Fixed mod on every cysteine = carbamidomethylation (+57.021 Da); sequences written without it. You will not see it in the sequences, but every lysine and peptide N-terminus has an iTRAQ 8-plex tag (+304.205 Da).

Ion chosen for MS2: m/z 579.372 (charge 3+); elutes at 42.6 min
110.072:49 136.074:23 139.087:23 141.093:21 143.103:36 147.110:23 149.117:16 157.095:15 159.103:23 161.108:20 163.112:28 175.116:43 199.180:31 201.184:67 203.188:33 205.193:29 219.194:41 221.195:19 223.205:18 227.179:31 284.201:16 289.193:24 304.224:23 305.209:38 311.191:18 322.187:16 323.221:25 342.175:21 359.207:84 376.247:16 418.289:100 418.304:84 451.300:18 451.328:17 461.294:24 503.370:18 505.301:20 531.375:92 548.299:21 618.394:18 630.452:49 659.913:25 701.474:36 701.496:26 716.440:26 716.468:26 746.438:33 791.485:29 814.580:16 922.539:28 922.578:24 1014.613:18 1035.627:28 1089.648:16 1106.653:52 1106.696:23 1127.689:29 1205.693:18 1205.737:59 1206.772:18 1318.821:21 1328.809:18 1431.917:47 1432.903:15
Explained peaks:
175.116: y1
342.175: y3-NH3
359.207: y3
418.304: b1
531.375: b2
630.452: b3
659.913: y9 2+
701.496: b4
814.580: b5
922.539: y5
1035.627: y6
1089.648: y7-NH3
1106.653: y7
1205.737: y8
1318.821: y9
Possible sequences:
1) LIVALMKPSR (confidence 99%)
Explained intensity: 33%
Bonds covered: 7 of 9
From protein: Annexin (ANXA5, A0ABI7XV86)
Protein positions: 82-91
Organism: Felis catus

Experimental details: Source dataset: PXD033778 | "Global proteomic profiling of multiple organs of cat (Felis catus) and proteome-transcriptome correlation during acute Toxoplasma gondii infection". The specimen is from Felis catus. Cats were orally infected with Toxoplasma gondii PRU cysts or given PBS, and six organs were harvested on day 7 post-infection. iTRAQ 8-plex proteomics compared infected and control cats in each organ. Proteins were subjected to digestion with trypsin. Measured on TripleTOF 5600.